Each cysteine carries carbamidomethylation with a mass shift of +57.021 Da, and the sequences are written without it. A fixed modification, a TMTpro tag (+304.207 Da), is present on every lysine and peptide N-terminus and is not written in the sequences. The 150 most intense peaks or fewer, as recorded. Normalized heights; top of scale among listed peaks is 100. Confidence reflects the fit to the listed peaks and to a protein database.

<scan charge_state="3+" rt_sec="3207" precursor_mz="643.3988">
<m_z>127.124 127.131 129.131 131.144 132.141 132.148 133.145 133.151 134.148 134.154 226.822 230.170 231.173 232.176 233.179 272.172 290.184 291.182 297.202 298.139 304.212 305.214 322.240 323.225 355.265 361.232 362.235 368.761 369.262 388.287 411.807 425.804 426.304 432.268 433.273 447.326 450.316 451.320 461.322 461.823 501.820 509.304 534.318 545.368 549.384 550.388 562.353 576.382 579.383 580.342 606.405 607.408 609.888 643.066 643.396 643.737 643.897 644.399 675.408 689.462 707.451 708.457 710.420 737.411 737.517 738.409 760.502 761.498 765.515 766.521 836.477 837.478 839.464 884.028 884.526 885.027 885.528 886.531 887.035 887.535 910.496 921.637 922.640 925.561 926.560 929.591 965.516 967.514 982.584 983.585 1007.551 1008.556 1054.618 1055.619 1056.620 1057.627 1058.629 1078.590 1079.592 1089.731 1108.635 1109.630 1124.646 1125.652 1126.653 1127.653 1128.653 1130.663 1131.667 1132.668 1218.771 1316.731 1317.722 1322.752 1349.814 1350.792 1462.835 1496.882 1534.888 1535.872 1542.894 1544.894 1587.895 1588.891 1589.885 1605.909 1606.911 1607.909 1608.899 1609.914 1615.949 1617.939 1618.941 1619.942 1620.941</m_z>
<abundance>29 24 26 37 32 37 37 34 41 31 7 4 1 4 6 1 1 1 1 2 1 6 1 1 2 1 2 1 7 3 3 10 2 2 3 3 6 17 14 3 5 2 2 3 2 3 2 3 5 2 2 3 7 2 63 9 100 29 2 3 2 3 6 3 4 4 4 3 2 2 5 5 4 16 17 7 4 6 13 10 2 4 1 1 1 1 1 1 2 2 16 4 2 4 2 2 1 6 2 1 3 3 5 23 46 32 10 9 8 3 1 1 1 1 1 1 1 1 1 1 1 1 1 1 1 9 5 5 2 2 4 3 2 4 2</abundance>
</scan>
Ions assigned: 451.320 is y1, 579.383 is y2, 710.420 is y3, 839.464 is y4, 910.496 is y5, 1007.551 is y6, 1078.590 is y7, 737.517 is b1, 369.262 is b1++, 425.804 is b2++, 921.637 is b3, 461.322 is b3++, 1089.731 is b5, 545.368 is b5++, 1218.771 is b6, 609.888 is b6++, 1349.814 is b7, 675.408 is b7++, 562.353 is y2-NH3, 643.396 is precursor+++, 298.139 is int(PAE), 305.214 is whole tag, 127.124 is tag reporter, 127.131 is tag reporter, 129.131 is tag reporter, 131.144 is tag reporter, 132.141 is tag reporter, 132.148 is tag reporter, 133.145 is tag reporter, 133.151 is tag reporter, 134.148 is tag reporter, 134.154 is tag reporter, 426.304 is b2++ isotope, 461.823 is b3++ isotope, 643.737 is precursor+++ isotope, 922.640 is b3 isotope, 1008.556 is y6 isotope, 1079.592 is y7 isotope
Peptide: KIAPAEMQK (firm, 99%)
Modifications: only the fixed ones
Calculated mass: 1927.1746 Da
Error: -0.0 ppm
Cleavages seen: 8 of 8
From protein: Lipoprotein (Bd2032, Q6MLH8)
Residues: 64-72
Species: Bdellovibrio bacteriovorus

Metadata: Organism: Bdellovibrio bacteriovorus HD100. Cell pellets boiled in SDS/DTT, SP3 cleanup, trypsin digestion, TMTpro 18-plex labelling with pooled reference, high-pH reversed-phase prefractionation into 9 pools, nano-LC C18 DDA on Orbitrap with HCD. Conditions of this sample: strain: HD100 and K-12 MG1655; material: cell pellet; genotype: wild type; medium: Ca/HEPES buffer. The enzyme used for digestion was trypsin. What were the spectra measured on? Orbitrap Fusion Lumos.